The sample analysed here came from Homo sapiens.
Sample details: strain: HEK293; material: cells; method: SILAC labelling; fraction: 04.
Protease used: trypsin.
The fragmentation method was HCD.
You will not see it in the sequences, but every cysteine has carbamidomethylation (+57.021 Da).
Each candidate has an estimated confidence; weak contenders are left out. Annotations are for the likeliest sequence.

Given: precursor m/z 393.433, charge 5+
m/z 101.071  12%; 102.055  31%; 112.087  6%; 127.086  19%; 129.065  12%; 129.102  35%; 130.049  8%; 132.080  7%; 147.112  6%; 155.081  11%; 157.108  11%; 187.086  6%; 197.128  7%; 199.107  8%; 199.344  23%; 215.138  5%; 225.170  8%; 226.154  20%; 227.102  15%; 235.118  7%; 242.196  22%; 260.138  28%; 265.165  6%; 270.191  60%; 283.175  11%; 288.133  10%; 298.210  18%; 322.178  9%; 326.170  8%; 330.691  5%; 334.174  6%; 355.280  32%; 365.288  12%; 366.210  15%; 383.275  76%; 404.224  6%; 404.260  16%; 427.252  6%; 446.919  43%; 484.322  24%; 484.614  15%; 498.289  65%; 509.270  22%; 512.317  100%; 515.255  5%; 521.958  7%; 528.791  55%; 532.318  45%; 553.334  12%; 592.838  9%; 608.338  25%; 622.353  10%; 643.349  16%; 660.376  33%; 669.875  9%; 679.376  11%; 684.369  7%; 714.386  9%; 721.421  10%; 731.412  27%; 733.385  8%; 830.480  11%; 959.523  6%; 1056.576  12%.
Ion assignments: y1 +K = 147.112, y3 +TR = 404.260, y4 +Q = 532.318, y5 +Q = 660.376, y5++ = 330.691, y6 +A = 731.412, y6++ = 366.210, y7 +V = 830.480, y8 +E = 959.523, y9 +P = 1056.576, y9++ = 528.791, y10++ +K = 592.838, y12++ +GP = 669.875, y12+++ = 446.919, y13+++ +L = 484.614, b2 +RL = 270.191, b3 +L = 383.275, b4 +E = 512.317, y1-H2O = 129.102, y5-NH3 = 643.349, y5-NH3++ = 322.178, y6-NH3 = 714.386, b2-NH3++ = 127.086, a2 = 242.196, a3 = 355.280, a4 = 484.322, int. GP = 155.081, int. PE-CO = 199.107, int. PK = 226.154, int. PE = 227.102, int. GPK = 283.175, int. PEV = 326.170, int. PKPEVA = 622.353, Imm-Q = 101.071, Imm-E = 102.055, Imm-R-NH3 = 112.087
Proposed sequence: RLLELGPKPEVAQQTRK, firm
Calculated mass: 1962.1374 Da
Share of listed intensity explained: 70%
Bonds covered: 13 of 16
Taxon: Homo sapiens
Neutral mass: 1962.129 Da